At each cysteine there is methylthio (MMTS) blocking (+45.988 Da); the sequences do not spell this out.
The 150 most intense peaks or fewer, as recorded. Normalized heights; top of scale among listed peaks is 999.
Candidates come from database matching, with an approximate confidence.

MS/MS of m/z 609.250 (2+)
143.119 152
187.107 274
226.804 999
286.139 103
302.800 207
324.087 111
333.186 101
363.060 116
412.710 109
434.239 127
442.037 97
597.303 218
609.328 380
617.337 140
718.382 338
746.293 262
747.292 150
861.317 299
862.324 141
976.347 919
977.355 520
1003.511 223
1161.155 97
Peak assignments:
internal-GID: 286.139
y3: 333.186
y4: 434.239
y5: 597.303
y6: 746.293
y6 M+1: 747.292
y7: 861.317
y7 M+1: 862.324
y8: 976.347
y8 M+1: 977.355
Rank 1: AGIDDCYTSAR
Confidence: 0.99
Alternative assignments: none found
Mods: only the fixed ones
Elemental formula: C48H76N14O19S2
Backbone bonds with an ion: 6 of 10
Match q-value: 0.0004
Taxon: Homo sapiens
Observed mass: 1216.485 Da
Termini: one end was not made by the enzyme

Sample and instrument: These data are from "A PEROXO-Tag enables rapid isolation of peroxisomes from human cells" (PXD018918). The sample was sourced from Homo sapiens. Conditions of this sample: strain: HEK293T; material: whole-cell lysate; extract: none (whole-cell digest); pool: Control-PEROXO and HA-PEROXO cells combined, high pH fractionated. Proteins were proteolysed with trypsin. Mass spectrometer used: Q Exactive HF-X.